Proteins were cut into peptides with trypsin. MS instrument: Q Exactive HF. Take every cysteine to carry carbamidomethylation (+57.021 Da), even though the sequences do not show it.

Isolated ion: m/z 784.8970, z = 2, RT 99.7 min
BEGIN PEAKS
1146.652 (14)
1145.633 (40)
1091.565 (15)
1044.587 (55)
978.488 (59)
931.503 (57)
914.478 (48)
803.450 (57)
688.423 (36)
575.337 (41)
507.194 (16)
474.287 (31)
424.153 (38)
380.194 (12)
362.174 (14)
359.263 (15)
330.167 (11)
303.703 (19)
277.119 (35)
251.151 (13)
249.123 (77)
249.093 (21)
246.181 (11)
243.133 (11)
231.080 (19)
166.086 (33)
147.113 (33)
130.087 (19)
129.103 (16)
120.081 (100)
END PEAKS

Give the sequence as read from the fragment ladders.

For the precursor at m/z 784.8970 in charge state 2+, the neutral mass is 1567.779 Da.

We read the y series from the C-terminus, starting from water plus a proton (19.018):
y1 147.113: +128.095 = K
y2 246.181: +99.068 = V
y3 359.263: +113.082 = L/I
y4 474.287: +115.024 = D
y5 575.337: +101.050 = T
y6 688.423: +113.086 = L/I
y7 803.450: +115.027 = D
y8 931.503: +128.053 = Q
y9 1044.587: +113.084 = L/I
y10 1145.633: +101.046 = T
Spacing between the final y ion and MH+: 423.15 = a gap that this step does not resolve

b series, N-terminal end first, starting from the mass of a proton (1.007):
b2 277.119: +276.112 = tentatively E + F, order unknown
b3 424.153: +147.034 = M(+15.99)

Sequence with mass gaps: [gap 276.112]M[+15.9949]TLQDLTDLVK. L = Leu or Ile.

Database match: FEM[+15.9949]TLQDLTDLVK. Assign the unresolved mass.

The gap of 276.112 is FE, calculated 276.111.
The whole peptide comes to 1567.780 Da, against 1567.779 measured.

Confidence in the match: 0.99
Marked peaks: imm. F 120.08 | y1-H2O 129.10 | y1-NH3 130.09 | y1 147.11 | y2 246.18 | a2 249.12 | b2 277.12 | int(DLT) 330.17 | y3 359.26 | int(M[+15.9949]TL) 362.17 | b3 424.15 | y4 474.29 | b4-H2O 507.19 | y5 575.34 | y6 688.42 | y7 803.45 | y8-NH3 914.48 | y8 931.50 | y9 1044.59 | y10 1145.63